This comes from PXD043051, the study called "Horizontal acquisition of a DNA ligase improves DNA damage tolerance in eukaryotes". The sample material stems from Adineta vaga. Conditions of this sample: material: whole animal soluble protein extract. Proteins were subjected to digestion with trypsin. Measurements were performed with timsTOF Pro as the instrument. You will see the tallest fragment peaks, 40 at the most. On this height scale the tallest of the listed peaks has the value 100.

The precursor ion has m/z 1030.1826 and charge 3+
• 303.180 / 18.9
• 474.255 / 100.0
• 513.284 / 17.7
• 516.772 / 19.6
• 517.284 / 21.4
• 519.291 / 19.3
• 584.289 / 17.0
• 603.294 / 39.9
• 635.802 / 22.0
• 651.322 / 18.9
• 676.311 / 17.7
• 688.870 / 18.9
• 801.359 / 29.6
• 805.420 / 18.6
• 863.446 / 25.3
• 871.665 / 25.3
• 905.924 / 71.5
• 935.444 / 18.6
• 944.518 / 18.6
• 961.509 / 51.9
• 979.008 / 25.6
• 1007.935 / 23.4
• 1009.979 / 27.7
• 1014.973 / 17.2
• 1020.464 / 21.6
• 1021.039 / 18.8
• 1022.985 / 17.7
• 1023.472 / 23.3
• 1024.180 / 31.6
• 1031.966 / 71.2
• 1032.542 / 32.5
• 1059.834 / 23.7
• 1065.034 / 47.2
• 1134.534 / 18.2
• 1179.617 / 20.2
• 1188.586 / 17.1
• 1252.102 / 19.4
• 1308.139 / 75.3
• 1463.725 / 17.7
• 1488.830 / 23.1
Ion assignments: 474.26 (y4); 516.77 (b10++); 519.29 (b4); 603.29 (y5); 805.42 (b7); 905.92 (y16++); 961.51 (b9); 1024.18 (p-H2O+++); 1032.54 (b10); 1179.62 (b11); 1308.14 (b24++); 1488.83 (b14)
Best match: K(cam)IGYASQGVAFVPISGWHGDNMIEPTEK
Conf.: less likely
Neutral mass: 3087.526 Da